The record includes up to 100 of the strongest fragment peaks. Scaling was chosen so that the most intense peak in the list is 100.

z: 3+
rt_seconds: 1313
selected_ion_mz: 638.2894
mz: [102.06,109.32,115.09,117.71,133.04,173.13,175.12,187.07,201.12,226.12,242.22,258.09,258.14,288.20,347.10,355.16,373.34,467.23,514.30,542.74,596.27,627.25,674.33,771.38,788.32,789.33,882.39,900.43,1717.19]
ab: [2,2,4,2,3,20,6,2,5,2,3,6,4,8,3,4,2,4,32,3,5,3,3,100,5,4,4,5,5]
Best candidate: SLGEC[+57.0215]PSGPQEPC[+57.0215]PELR (prob. 99%)
PTMs: carbamidomethylation on C5 and carbamidomethylation on C13
Elemental formula: C78H125N23O29S2
Theoretical neutral mass: 1911.8455 Da
Mass error: +0.5 ppm
Matched intensity: 88%
Backbone bonds with an ion: 9 of 16
Organism: Acanthamoeba castellanii
Order taken from the database: S1-L2, E4-G8, P9-Q10, P14-E15
Fragment matches: 102.06 imm. E, 133.04 imm. C(cam), 173.13 a2, 175.12 y1, 187.07 internal GE, 201.12 b2, 226.12 internal PQ, 258.09 internal C[+57.0215]P, 258.14 b3, 288.20 y2, 347.10 internal GEC[+57.0215], 355.16 internal PQE, 467.23 internal PSGPQ, 514.30 y4, 596.27 internal PSGPQE, 674.33 y5, 771.38 y6, 788.32 b8, 900.43 y7

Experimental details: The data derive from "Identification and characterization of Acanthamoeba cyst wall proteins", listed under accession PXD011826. Sample species: Acanthamoeba castellanii str. Neff. Experimental condition: strain: Neff; material: purified mature cyst walls. The sample was digested using trypsin.